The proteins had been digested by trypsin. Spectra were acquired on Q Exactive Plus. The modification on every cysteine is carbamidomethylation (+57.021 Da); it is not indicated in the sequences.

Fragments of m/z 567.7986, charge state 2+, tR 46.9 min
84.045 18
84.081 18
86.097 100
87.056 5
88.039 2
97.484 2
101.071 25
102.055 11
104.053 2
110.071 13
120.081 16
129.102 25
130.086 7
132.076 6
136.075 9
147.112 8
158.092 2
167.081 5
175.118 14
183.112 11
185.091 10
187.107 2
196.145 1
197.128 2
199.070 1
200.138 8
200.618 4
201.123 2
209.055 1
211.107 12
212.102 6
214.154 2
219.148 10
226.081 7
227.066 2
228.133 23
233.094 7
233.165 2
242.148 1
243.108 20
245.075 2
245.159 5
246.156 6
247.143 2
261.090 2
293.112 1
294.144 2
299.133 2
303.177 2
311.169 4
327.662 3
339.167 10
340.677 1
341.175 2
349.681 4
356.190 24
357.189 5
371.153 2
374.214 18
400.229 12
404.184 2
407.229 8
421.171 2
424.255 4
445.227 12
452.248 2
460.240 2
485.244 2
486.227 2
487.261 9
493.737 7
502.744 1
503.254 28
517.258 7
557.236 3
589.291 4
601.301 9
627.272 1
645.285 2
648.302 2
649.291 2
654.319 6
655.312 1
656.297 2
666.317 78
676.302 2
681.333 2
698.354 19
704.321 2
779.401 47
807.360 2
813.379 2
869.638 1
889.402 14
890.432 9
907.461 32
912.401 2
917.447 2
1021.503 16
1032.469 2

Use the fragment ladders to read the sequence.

Precursor m/z = 567.7986, charge = 2+, neutral mass = 1133.583 Da.

y ladder (C-terminus first), start = water + proton (19.018):
y1 175.118: +156.100 = R
y2 246.156: +71.038 = A
y3 374.214: +128.058 = Q
y4 503.254: +129.040 = E
y5 666.317: +163.063 = Y
y6 779.401: +113.084 = L/I
y7 907.461: +128.060 = Q
y8 1021.503: +114.042 = N
Subtracting the last y ion from MH+: 113.09 = L/I

Beginning at a proton (1.007), read the b ions from the N-terminus:
b2 228.133: +227.126 = a gap that could be A + R, or L/I + N, or Q + V
b3 356.190: +128.057 = Q

The peptide assignment is INQLYEQAR, for which the calculated mass is 1133.583 Da. Caveat: nothing in these steps tells L from I.

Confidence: 99%
Peak labels: 86.097 = Imm-L/I | 666.317 = y5 | 779.401 = y6 | 907.461 = y7 | 503.254 = y4 | 101.071 = Imm-Q | 356.190 = b3 | 228.133 = b2 | 243.108 = int. NQ | 374.214 = y3 | 84.045 = Imm-E-H2O | 1021.503 = y8 | 175.118 = y1 | 211.107 = b2-NH3 | 445.227 = y7-H2O^2+ | 102.055 = Imm-E | 339.167 = b3-NH3 | 890.432 = y7-NH3 | 136.075 = Imm-Y | 200.138 = a2 | 246.156 = y2 | 357.189 = y3-NH3 | 87.056 = Imm-N | 158.092 = y1-NH3 | 649.291 = y5-NH3 | 485.244 = y4-H2O | 486.227 = y4-NH3 | 421.171 = int. YEQ | 452.248 = b4-NH3 | 214.154 = int. QL-CO | 648.302 = y5-H2O | 293.112 = int. YE | 502.744 = y8-NH3^2+ | 242.148 = int. QL
Probable second peptide in the scan: EMAKDVIEEHGPSEK (3+), giving 147.112 = y1 | 261.090 = b2 | 460.240 = y4 | 517.258 = y5 | 654.319 = y6 | 912.401 = y8